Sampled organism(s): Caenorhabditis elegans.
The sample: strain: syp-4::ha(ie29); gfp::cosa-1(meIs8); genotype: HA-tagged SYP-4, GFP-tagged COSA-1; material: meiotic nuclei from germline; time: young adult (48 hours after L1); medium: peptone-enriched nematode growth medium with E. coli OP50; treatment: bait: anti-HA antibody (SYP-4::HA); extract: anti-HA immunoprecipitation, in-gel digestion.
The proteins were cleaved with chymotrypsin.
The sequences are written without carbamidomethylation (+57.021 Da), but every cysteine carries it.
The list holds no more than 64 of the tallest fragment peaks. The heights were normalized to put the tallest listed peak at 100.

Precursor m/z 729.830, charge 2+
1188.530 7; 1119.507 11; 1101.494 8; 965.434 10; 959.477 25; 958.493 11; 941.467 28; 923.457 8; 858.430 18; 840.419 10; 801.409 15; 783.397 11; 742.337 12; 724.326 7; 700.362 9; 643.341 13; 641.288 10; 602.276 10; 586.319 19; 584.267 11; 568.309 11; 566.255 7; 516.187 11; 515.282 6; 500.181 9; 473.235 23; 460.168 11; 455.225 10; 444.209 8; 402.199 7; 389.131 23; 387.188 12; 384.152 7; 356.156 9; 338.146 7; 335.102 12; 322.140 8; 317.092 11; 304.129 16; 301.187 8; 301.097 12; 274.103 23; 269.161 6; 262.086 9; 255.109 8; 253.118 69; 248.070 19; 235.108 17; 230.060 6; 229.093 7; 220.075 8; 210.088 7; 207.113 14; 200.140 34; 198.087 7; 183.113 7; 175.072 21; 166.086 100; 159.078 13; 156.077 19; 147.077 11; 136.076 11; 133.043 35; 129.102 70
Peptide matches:
* AKTGDLGGTGTCSSF (confidence 0.99)
Mods: only the fixed ones; Chemical formula: C59H95N17O24S; Cleavages seen: 12 of 14; Species: Caenorhabditis elegans; Measured neutral mass: 1457.645 Da
Fragment assignments:
| m/z | ion |
|---|---|
| 133.043 | imm C(cam) |
| 147.077 | int SS-28 |
| 159.078 | int TG |
| 166.086 | y(1) |
| 175.072 | int SS |
| 183.113 | b(2)-17 |
| 200.140 | b(2) |
| 220.075 | int CS-28 |
| 230.060 | int CS-18 |
| 235.108 | y(2)-18 |
| 248.070 | int CS |
| 253.118 | y(2) |
| 262.086 | int TC |
| 274.103 | int TGD |
| 301.187 | b(3) |
| 317.092 | int CSS-18 |
| 322.140 | y(3)-18 |
| 335.102 | int CSS |
| 387.188 | int TGDL |
| 402.199 | int KTGD |
| 455.225 | b(5)-18 |
| 473.235 | b(5) |
| 500.181 | y(4) |
| 568.309 | b(6)-18 |
| 586.319 | b(6) |
| 643.341 | b(7) |
| 700.362 | b(8) |
| 783.397 | b(9)-18 |
| 801.409 | b(9) |
| 840.419 | b(10)-18 |
| 858.430 | b(10) |
| 941.467 | b(11)-18 |
| 959.477 | b(11) |
| 1101.494 | b(12)-18 |
| 1119.507 | b(12) |
| 1188.530 | b(13)-18 |